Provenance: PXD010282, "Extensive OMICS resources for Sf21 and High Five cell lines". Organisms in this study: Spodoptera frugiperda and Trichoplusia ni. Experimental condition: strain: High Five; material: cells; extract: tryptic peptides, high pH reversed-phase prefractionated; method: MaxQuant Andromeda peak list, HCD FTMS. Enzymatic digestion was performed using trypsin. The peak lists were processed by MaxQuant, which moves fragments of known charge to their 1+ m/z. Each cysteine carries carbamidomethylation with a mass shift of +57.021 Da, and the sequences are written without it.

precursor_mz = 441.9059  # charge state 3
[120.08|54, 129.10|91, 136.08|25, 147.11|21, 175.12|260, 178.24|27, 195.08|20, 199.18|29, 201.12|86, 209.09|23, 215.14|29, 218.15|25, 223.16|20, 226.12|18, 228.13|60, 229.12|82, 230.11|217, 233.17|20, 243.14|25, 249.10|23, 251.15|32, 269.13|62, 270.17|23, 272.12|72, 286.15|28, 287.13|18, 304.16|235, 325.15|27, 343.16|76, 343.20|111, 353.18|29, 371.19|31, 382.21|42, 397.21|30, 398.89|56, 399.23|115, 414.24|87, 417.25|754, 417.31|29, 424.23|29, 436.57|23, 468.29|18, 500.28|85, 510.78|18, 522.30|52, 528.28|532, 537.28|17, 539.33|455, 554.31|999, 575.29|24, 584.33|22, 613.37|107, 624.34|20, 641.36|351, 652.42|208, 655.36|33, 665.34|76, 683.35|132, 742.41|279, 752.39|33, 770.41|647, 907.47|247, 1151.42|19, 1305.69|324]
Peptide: ERLELEHLER
Certainty: very high
Theoretical neutral mass: 1322.6943 Da
Precursor error: +1.2 ppm
Share of listed intensity explained: 68%
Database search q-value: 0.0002
Interpreted peaks: y1 = 175.12 | y2 = 304.16 | y3 = 417.25 | y4 = 554.31 | y5 = 683.35 | y9 3+ = 398.89 | b2 = 286.15 | b3 = 399.23 | b4 = 528.28 | b5 = 641.36 | b6 = 770.41 | b7 = 907.47 | b8 2+ = 510.78 | b9 2+ = 575.29 | y2-NH3 = 287.13 | y4-NH3 = 537.28 | y5-H2O = 665.34 | b2-NH3 = 269.13 | b3-NH3 = 382.21 | b5-NH3 = 624.34 | b6-H2O = 752.39 | a4 = 500.28 | a5 = 613.37 | a6 = 742.41 | int. LE-CO = 215.14 | int. HL-CO = 223.16 | int. LE = 243.14 | int. HL = 251.15